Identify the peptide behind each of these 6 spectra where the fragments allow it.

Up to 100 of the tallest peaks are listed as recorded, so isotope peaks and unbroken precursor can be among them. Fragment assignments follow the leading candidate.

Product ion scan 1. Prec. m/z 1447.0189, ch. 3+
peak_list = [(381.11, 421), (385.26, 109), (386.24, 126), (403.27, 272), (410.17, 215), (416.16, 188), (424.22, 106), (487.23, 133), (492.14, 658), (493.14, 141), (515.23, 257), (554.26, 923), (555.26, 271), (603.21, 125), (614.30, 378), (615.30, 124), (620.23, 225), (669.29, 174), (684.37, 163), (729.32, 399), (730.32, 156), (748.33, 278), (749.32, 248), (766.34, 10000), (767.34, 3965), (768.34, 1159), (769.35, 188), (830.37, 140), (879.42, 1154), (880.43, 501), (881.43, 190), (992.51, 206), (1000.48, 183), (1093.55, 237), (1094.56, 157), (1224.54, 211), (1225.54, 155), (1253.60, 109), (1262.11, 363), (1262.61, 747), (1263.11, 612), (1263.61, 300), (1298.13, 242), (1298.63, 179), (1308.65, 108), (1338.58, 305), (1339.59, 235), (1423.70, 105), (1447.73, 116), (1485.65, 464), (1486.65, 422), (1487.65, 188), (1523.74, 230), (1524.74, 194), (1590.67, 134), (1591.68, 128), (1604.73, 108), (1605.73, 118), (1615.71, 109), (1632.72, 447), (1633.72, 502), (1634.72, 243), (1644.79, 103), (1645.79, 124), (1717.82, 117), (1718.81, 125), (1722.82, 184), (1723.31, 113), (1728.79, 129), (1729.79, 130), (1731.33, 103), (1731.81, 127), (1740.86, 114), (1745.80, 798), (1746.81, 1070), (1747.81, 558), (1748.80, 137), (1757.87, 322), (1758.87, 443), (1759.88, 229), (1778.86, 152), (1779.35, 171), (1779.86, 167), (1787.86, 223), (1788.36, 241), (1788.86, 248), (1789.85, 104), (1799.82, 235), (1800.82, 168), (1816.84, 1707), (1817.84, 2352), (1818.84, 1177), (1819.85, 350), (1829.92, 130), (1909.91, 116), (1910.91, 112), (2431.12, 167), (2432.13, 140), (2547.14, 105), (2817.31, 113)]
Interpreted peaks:
y3 +QKK	403.27
y4 +C(triox)	554.26
y5 +D	669.29
y6 +P	766.34
y7 +I	879.42
y8 +L	992.51
y9 +T	1093.55
y11 +SQ	1308.65
y13 +TN	1523.74
y17	1909.91
y23++	1262.11
b10	1224.54
b11 +N	1338.58
b12 +F	1485.65
b13 +F	1632.72
b14 +L	1745.80
b15 +A	1816.84
y3-H2O	385.26
y3-NH3	386.24
y6-H2O	748.33
y6-NH3	749.32
y23-NH3++	1253.60
b14-NH3	1728.79
b15-NH3	1799.82
b32-NH3++	1778.86
a13	1604.73
a15	1788.86
internal PGTC(cam)	416.16
internal PDC(triox)Q	492.14
internal PGTC(cam)V	515.23
internal PGTC(cam)VV	614.30
internal PDC(triox)QK	620.23
internal PDC(triox)Q isotope	493.14
y4 isotope	555.26
internal PGTC(cam)VV isotope	615.30
y6 isotope	767.34
y6 2nd isotope	768.34
y6 3rd isotope	769.35
y7 isotope	880.43
y7 2nd isotope	881.43
y9 isotope	1094.56
b10 isotope	1225.54
y23++ isotope	1262.61
y23++ 2nd isotope	1263.11
y23++ 3rd isotope	1263.61
b11 isotope	1339.59
b12 isotope	1486.65
b12 2nd isotope	1487.65
y13 isotope	1524.74
a13 isotope	1605.73
b13 isotope	1633.72
b13 2nd isotope	1634.72
b14-NH3 isotope	1729.79
b14 isotope	1746.81
b14 2nd isotope	1747.81
b14 3rd isotope	1748.80
b32-NH3++ isotope	1779.35
b32-NH3++ 2nd isotope	1779.86
a15 isotope	1789.85
b15-NH3 isotope	1800.82
b15 isotope	1817.84
b15 2nd isotope	1818.84
b15 3rd isotope	1819.85
y17 isotope	1910.91
Call: LITEENEEEHNFFLAPGTC(cam)VVDTGITNSQTLIPDC(triox)QKK
Posterior probability: 35%

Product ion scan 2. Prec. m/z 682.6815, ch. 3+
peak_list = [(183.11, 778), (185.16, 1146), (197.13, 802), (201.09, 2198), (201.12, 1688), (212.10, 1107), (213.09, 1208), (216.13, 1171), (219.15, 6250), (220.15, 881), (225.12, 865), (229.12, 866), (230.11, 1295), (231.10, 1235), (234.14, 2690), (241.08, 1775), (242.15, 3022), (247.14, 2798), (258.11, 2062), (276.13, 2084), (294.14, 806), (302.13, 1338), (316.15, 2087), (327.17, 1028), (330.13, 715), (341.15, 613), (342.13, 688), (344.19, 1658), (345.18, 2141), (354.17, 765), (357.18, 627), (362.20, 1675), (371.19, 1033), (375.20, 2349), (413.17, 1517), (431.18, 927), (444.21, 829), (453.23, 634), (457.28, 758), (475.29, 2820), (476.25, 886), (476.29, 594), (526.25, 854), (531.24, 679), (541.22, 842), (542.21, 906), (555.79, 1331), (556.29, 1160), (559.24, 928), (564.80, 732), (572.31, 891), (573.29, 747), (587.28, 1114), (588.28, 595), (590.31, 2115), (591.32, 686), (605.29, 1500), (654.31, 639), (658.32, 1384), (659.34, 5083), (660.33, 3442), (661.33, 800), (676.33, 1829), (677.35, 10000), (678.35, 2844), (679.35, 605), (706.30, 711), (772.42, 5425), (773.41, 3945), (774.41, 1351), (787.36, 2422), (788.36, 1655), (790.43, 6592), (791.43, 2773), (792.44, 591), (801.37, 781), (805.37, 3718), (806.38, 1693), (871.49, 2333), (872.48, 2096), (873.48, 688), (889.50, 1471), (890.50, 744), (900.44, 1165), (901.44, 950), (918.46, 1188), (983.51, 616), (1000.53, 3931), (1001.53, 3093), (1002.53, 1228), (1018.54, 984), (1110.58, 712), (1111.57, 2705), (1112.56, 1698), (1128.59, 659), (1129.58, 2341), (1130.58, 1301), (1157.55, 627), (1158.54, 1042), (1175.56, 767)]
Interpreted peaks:
y2 +SK	234.14
y3 +Q	362.20
y4 +L	475.29
y5 +D	590.31
y6 +S	677.35
y7 +I	790.43
y8 +V	889.50
y9 +E(-h2o)	1000.53
y10 +Q	1128.59
y10++	564.80
b2 +VF	247.14
b3 +Q	375.20
b4 +T	476.25
b5 +E	605.29
b6 +A	676.33
b7 +E	805.37
b8 +L	918.46
b10 +QE(-h2o)	1157.55
y2-H2O	216.13
y3-H2O	344.19
y3-NH3	345.18
y4-H2O	457.28
y5-H2O	572.31
y5-NH3	573.29
y6-H2O	659.34
y6-NH3	660.33
y7-H2O	772.42
y8-H2O	871.49
y10-H2O	1110.58
y10-NH3	1111.57
y10-H2O++	555.79
b5-H2O	587.28
b6-H2O	658.32
b7-H2O	787.36
a2	219.15
internal IS-H2O	183.11
internal EA	201.09
internal IS	201.12
internal QT-H2O	212.10
internal TE-H2O	213.09
internal DL	229.12
internal QT	230.11
internal TE	231.10
internal LQ	242.15
internal FQ	276.13
internal TEA	302.13
internal ISD	316.15
internal EAE	330.13
internal DLQ	357.18
internal ELQ	371.19
internal TEAE	431.18
internal SDLQ	444.21
a2 isotope	220.15
y4 isotope	476.29
y10-H2O++ isotope	556.29
b5-H2O isotope	588.28
y5 isotope	591.32
y6-NH3 isotope	661.33
y6 isotope	678.35
y6 2nd isotope	679.35
y7 isotope	791.43
y7 2nd isotope	792.44
b7 isotope	806.38
y8 isotope	890.50
y9 isotope	1001.53
y9 2nd isotope	1002.53
y10-NH3 isotope	1112.56
Call: VFQTEAELQE(-h2o)VISDLQSK
Posterior probability: 40%
Alternatives: VFQTEAELQEVIS(-h2o)DLQSK (prob. 35%); VFQTEAELQEVISD(-h2o)LQSK (prob. 5%)
The peaks do not settle the modification site.

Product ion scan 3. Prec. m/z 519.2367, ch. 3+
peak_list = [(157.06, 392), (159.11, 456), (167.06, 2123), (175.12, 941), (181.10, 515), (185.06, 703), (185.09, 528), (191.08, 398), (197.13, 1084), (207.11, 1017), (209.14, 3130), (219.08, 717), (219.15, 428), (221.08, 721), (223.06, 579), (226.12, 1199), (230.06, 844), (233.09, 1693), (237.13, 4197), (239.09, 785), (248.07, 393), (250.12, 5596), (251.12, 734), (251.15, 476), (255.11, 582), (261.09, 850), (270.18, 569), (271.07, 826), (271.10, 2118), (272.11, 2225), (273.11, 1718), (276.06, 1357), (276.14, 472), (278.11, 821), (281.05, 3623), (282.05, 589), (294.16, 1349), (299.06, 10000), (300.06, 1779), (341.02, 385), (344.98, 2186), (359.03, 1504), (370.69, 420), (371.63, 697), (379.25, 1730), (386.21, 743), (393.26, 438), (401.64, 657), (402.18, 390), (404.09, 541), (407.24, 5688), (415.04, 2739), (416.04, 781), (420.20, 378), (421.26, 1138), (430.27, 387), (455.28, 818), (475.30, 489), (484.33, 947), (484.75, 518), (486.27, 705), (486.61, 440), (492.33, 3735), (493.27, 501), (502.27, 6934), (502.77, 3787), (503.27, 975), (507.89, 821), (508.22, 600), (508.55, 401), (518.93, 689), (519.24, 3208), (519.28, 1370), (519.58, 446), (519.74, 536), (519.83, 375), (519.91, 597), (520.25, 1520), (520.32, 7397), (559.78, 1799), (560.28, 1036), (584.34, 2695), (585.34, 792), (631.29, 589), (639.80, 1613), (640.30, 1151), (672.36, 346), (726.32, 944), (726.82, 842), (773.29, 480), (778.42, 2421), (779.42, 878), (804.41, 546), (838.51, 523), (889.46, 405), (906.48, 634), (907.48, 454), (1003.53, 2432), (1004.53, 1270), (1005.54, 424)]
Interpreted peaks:
y3++ +GLK	159.11
y6 +PS(-h2o)T	584.34
y8 +GH	778.42
y9 +Q	906.48
y10 +P	1003.53
y10++	502.27
y11++ +D	559.78
y12++ +C(cam)	639.80
b2 +NY	278.11
y9-NH3	889.46
y10-H2O++	493.27
y12-NH3++	631.29
b2-NH3	261.09
a2	250.12
precursor+++	519.24
internal PQGH	420.20
a2 isotope	251.12
y10++ isotope	502.77
y10++ 2nd isotope	503.27
y11++ isotope	560.28
y6 isotope	585.34
y12++ isotope	640.30
y8 isotope	779.42
y9 isotope	907.48
y10 isotope	1004.53
y10 2nd isotope	1005.54
Call: NYC(cam)DPQGHPS(-h2o)TGLK
Posterior probability: 45%
Alternatives: NYC(cam)DPQGHPST(-h2o)GLK (prob. 40%)
The peaks do not settle the modification site.

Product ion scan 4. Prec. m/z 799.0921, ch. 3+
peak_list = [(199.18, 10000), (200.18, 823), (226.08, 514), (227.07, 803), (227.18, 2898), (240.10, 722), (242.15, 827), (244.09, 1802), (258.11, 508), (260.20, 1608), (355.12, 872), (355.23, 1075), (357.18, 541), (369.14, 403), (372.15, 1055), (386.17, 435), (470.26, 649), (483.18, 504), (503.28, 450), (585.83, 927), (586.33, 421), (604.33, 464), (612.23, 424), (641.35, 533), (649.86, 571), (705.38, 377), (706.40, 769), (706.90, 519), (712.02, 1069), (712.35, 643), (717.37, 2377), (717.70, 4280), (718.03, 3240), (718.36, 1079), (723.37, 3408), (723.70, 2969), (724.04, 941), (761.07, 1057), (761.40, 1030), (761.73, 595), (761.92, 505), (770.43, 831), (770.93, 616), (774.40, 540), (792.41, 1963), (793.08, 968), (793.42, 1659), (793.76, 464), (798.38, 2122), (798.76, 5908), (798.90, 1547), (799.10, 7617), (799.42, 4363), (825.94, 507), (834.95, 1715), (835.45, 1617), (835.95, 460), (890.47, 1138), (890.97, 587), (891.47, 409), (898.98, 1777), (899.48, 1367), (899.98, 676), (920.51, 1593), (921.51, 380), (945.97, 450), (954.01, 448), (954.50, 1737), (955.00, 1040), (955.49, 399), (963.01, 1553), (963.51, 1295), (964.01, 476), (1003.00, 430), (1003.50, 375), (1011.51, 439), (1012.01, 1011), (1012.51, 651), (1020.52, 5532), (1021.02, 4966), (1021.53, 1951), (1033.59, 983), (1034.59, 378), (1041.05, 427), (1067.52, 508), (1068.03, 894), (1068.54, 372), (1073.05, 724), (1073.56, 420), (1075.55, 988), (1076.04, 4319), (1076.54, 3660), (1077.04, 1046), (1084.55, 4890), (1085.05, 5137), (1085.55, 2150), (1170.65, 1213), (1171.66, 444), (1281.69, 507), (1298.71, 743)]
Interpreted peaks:
y2 +LK	260.20
y4 +NE	503.28
y5 +T	604.33
y6 +T	705.38
y7 +S	792.41
y8 +K	920.51
y9 +L	1033.59
y10 +H	1170.65
y10++	585.83
y11 +Q	1298.71
y11++	649.86
y12++ +I	706.40
y13++ +Q	770.43
y14++ +E	834.95
y15++ +Q	898.98
y16++ +Q	963.01
y17++ +D	1020.52
y18++ +Q	1084.55
y18+++	723.37
y19+++ +I	761.07
b2 +LI	227.18
b3 +Q	355.23
b4 +D	470.26
b18++	1068.03
y7-H2O	774.40
y11-NH3	1281.69
y11-NH3++	641.35
y13-NH3++	761.92
y14-H2O++	825.94
y15-NH3++	890.47
y16-H2O++	954.01
y16-NH3++	954.50
y17-H2O++	1011.51
y17-NH3++	1012.01
y18-H2O++	1075.55
y18-NH3++	1076.04
a2	199.18
precursor-NH3+++	793.08
precursor+++	798.76
internal QE-H2O	240.10
internal IQ	242.15
internal QD	244.09
internal QE	258.11
internal IQD	357.18
internal QDQ	372.15
internal QQE	386.17
a2 isotope	200.18
y10++ isotope	586.33
y12++ isotope	706.90
y18+++ isotope	723.70
y18+++ 2nd isotope	724.04
y19+++ isotope	761.40
y19+++ 2nd isotope	761.73
y13++ isotope	770.93
precursor-NH3+++ isotope	793.42
precursor-NH3+++ 2nd isotope	793.76
precursor+++ isotope	799.10
y14++ isotope	835.45
y14++ 2nd isotope	835.95
y15-NH3++ isotope	890.97
y15-NH3++ 2nd isotope	891.47
y15++ isotope	899.48
y15++ 2nd isotope	899.98
y8 isotope	921.51
y16-NH3++ isotope	955.00
y16-NH3++ 2nd isotope	955.49
y16++ isotope	963.51
y16++ 2nd isotope	964.01
y17-NH3++ isotope	1012.51
y17++ isotope	1021.02
y17++ 2nd isotope	1021.53
y9 isotope	1034.59
y18-NH3++ isotope	1076.54
y18-NH3++ 2nd isotope	1077.04
y18++ isotope	1085.05
y18++ 2nd isotope	1085.55
y10 isotope	1171.66
Call: LIQDQQEQIQHLKSTTNELK via the M+1 peak
Posterior probability: 99%
Modifications: none
Molecular formula: C102H172N30O36
Intensity explained: 81%
Backbone bonds with an ion: 17 of 19
Order taken from the database: N17-E18, L19-K20

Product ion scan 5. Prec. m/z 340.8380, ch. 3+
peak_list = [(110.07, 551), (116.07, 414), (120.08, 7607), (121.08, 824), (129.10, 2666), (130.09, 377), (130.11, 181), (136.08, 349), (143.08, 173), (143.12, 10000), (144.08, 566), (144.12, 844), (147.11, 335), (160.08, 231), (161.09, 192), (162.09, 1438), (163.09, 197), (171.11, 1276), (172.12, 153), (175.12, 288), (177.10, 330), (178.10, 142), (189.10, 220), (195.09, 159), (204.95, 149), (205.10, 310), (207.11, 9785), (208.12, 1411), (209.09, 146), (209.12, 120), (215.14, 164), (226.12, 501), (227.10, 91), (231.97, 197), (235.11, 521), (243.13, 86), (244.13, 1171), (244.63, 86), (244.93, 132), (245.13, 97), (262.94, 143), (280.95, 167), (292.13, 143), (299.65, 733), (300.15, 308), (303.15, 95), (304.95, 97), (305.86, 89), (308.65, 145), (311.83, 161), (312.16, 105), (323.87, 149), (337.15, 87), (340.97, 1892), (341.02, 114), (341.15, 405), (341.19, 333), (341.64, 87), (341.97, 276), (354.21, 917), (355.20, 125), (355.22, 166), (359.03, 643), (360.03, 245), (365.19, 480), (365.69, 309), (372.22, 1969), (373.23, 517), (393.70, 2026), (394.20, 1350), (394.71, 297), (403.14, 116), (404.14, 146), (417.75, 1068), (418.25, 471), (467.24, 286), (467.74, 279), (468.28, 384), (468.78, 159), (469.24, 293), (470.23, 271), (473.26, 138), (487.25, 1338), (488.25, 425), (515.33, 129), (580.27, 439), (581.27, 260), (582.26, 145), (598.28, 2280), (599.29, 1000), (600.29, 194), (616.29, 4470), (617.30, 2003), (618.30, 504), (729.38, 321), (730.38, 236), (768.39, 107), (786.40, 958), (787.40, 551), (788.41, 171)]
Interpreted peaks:
y1 +K	147.11
y2 +D(-h2o)	244.13
y3 +K	372.22
y4 +D	487.25
y5 +E	616.29
y5++	308.65
y6 +I	729.38
y6++	365.19
y7 +G	786.40
y7++	393.70
y8++ +F	467.24
y8+++	311.83
b2 +SF	235.11
b3 +G	292.13
y1-H2O	129.10
y1-NH3	130.09
y2-H2O	226.12
y2-NH3	227.10
y3-H2O	354.21
y3-NH3	355.20
y3-NH3++	178.10
y4-H2O	469.24
y5-H2O	598.28
y5-H2O++	299.65
y7-H2O	768.39
a2	207.11
internal GI-CO	143.12
internal GI	171.11
internal FG-CO	177.10
internal FG	205.10
internal IE-CO	215.14
internal IE	243.13
internal DKD(-h2o)	341.15
imm F	120.08
imm F isotope	121.08
y1-H2O isotope	130.11
internal GI-CO isotope	144.12
internal GI isotope	172.12
a2 isotope	208.12
a2 2nd isotope	209.12
y2 isotope	245.13
y5-H2O++ isotope	300.15
y8+++ isotope	312.16
y6++ isotope	365.69
y3 isotope	373.23
y7++ isotope	394.20
y7++ 2nd isotope	394.71
y8++ isotope	467.74
y4 isotope	488.25
y5-H2O isotope	599.29
y5-H2O 2nd isotope	600.29
y5 isotope	617.30
y5 2nd isotope	618.30
y6 isotope	730.38
y7 isotope	787.40
y7 2nd isotope	788.41
Call: SFGIEDKD(-h2o)K
Posterior probability: 90%
Modifications: dehydration on D8
Molecular formula: C45H69N11O16
Intensity explained: 82%
Backbone bonds with an ion: 8 of 8
Order taken from the database: none

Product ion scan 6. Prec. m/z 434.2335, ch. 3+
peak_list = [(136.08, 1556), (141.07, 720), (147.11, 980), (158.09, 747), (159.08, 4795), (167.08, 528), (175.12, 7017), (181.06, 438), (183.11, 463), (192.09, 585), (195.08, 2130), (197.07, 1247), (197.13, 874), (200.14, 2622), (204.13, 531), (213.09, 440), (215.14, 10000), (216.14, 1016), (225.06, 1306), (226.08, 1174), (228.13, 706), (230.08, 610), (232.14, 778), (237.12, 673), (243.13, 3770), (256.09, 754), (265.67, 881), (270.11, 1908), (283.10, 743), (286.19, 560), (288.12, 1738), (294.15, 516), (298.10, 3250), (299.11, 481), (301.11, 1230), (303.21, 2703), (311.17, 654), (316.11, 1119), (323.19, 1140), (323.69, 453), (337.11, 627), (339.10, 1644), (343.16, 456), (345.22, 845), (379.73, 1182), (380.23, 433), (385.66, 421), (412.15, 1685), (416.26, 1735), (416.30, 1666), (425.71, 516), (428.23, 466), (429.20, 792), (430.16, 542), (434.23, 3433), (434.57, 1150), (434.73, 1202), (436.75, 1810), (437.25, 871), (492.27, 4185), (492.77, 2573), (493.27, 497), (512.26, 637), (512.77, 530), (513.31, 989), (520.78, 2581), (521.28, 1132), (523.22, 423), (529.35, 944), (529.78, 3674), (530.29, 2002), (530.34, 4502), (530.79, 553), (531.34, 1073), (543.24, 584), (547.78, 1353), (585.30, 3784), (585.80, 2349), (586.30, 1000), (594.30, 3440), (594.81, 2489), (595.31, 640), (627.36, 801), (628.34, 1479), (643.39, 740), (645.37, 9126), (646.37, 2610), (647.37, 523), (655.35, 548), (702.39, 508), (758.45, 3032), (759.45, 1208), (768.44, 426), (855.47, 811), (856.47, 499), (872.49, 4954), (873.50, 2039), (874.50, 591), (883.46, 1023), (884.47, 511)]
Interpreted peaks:
y1 +R	175.12
y2 +K	303.21
y3 +I	416.30
y4 +N	530.34
y4++	265.67
y5 +D	645.37
y5++	323.19
y6 +I	758.45
y6++	379.73
y7 +N	872.49
y7++	436.75
y8++ +E(cam)	529.78
y9++ +E	594.30
b2 +LE	243.13
b3 +E(cam)	429.20
b4 +N	543.24
y1-NH3	158.09
y2-NH3	286.19
y3-NH3++	200.14
y4-NH3	513.31
y5-H2O	627.36
y5-NH3	628.34
y7-NH3	855.47
y8-H2O++	520.78
y9-H2O++	585.30
a2	215.14
precursor-H2O+++	428.23
internal NI	228.13
internal DN	230.08
internal E(cam)N-H2O	283.10
internal EE(cam)-CO	288.12
internal EE(cam)-H2O	298.10
internal E(cam)N	301.11
internal EE(cam)	316.11
internal NID	343.16
internal EE(cam)N-H2O	412.15
internal EE(cam)N	430.16
a2 isotope	216.14
internal EE(cam)-H2O isotope	299.11
y5++ isotope	323.69
y6++ isotope	380.23
y7++ isotope	437.25
y8-H2O++ isotope	521.28
y8++ isotope	530.29
y8++ 2nd isotope	530.79
y4 isotope	531.34
y9-H2O++ isotope	585.80
y9-H2O++ 2nd isotope	586.30
y9++ isotope	594.81
y9++ 2nd isotope	595.31
y5 isotope	646.37
y5 2nd isotope	647.37
y6 isotope	759.45
y7-NH3 isotope	856.47
y7 isotope	873.50
y7 2nd isotope	874.50
Call: LEE(cam)NIDNIKR
Posterior probability: 90%
Modifications: carbamidomethylation on E3
Molecular formula: C54H93N17O20
Intensity explained: 69%
Backbone bonds with an ion: 9 of 9
Order taken from the database: none

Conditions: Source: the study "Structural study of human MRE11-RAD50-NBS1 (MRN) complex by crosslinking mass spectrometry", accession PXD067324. This one is from Homo sapiens. Crosslinking mass spectrometry of purified recombinant human MRE11-RAD50-NBS1 (MRN) complex bound to DNA in the presence of ATM, to support cryo-EM structural models of DNA end sensing. One crosslinked gel sample was injected twice with two stepped collision energy settings. The proteins were cleaved with trypsin. Mass spectrometer used: Orbitrap Exploris 480. Fragment peaks have been charge-reduced to 1+ wherever their charge could be determined.